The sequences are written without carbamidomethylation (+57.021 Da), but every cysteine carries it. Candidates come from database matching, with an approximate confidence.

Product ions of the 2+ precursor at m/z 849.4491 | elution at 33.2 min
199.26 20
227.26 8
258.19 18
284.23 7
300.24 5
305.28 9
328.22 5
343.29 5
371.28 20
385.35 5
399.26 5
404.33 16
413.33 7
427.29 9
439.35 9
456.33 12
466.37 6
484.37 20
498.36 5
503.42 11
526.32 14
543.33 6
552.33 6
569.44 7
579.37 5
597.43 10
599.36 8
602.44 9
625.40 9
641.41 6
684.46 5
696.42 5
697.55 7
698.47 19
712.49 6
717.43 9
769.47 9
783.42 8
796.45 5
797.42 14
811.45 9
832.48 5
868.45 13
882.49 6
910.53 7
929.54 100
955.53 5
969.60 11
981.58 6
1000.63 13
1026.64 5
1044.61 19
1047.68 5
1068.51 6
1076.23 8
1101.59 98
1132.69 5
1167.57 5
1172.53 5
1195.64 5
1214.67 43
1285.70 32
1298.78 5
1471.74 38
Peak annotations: 305.28 -> y3 | 404.33 -> y4 | 503.42 -> y5 | 602.44 -> y6 | 717.43 -> y7 | 832.48 -> y8 | 929.54 -> y9 | 1044.61 -> y10 | 1101.59 -> y11 | 1214.67 -> y12 | 1285.70 -> y13 | 1471.74 -> y15 | 227.26 -> b2 | 284.23 -> b3 | 413.33 -> b4 | 484.37 -> b5 | 597.43 -> b6 | 769.47 -> b8 | 981.58 -> b10 | 1195.64 -> b12 | 1026.64 -> y10-H2O | 466.37 -> b5-H2O | 579.37 -> b6-H2O | 199.26 -> a2 | 385.35 -> a4 | 456.33 -> a5 | 569.44 -> a6 | 1068.51 -> a11 | 1167.57 -> a12
Likeliest peptide: LIGEALGDPDDVVVASK
Confidence: very high
Modified residues: none
Monoisotopic mass: 1696.8883 Da
Bond coverage: 13 of 16
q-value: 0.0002

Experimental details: Sample details: run type: fraction series; organism: Candidatus Nanohaloarchaeum antarcticus with Halorubrum lacusprofundi (enrichment co-culture); material: cells (whole cell protein extract); extract: SDS-PAGE gel slice, in-gel trypsin digest; fraction: gel slice below 52 kDa. For digestion, trypsin was used. The peptides were measured on Orbitrap Fusion Lumos. Fragment masses are of low resolution, good to about 0.5 m/z.